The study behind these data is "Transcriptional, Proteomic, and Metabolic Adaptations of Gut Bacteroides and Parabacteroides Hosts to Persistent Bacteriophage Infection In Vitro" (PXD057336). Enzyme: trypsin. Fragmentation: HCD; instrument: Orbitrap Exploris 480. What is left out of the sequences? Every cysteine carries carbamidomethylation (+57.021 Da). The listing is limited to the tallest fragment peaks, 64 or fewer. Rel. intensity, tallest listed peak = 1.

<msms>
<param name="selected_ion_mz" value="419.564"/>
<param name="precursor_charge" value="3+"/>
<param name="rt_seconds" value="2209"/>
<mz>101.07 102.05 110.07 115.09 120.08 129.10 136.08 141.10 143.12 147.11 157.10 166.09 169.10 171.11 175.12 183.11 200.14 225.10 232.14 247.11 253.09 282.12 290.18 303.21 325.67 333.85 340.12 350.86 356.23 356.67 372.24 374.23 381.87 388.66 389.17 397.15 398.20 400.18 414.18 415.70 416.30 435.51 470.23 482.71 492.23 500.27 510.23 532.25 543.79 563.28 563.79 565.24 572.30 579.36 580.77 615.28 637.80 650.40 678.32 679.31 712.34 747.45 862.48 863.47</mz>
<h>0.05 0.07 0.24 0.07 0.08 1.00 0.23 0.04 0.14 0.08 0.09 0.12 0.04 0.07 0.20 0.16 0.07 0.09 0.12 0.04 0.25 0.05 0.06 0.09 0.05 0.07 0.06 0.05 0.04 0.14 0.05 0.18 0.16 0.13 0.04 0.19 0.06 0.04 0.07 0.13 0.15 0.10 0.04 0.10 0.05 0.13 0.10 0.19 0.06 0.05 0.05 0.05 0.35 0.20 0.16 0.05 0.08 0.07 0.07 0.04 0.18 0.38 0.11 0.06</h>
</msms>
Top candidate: IGSHDPAYLKR
ID confidence: 99%
PTMs: none | Calculated monoisotopic mass: 1255.6673 Da | Share of listed intensity explained: 44% | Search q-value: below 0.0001 | Observed mass: 1255.670 Da
Peak annotations: immonium H 110.07, immonium Y 136.08, a2 143.12, b2 171.11, y1 175.12, y3-NH3²⁺ 200.14, y4²⁺ 290.18, y2 303.21, y8³⁺ 333.85, int SHD 340.12, y6²⁺ 374.23, y10³⁺ 381.87, int GSHD 397.15, y3 416.30, b5-H2O 492.23, y8²⁺ 500.27, b5 510.23, y9²⁺ 543.79, y10²⁺ 572.30, y4 579.36, y5 650.40, b7 678.32, y6 747.45, y7 862.48